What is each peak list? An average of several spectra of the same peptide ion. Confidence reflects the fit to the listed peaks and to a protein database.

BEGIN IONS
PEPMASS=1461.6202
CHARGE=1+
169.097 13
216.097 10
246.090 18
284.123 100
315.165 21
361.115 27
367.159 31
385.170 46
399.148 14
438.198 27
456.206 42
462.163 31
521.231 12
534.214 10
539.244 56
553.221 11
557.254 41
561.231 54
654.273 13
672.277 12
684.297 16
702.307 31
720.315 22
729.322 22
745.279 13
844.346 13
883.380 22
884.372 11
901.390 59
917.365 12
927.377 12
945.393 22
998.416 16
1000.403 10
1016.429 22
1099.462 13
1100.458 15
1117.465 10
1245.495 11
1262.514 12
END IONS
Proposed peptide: VTNMDPADTATYY (near certain)
Modified residues: none
Matched intensity: 63%
Cleavages seen: 6 of 12
Residues whose order the peaks leave open: V1-N3, M4-D5, P6-A7, T11-Y13
Peak identities:
mz,ion
284.123,int DPA
901.390,y8
561.231,b5
385.170,int PADT
456.206,int PADTA
557.254,int PADTAT
462.163,int TNMD
361.115,int NMD
883.380,y8-H2O
729.322,b7
1016.429,b10
945.393,b9
315.165,b3
998.416,b10-H2O
1100.458,b11-NH3
399.148,int DPAD
844.346,b8
1099.462,b11-H2O
927.377,b9-H2O
884.372,y8-H2O 13C

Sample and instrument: Fragmentation was done with HCD.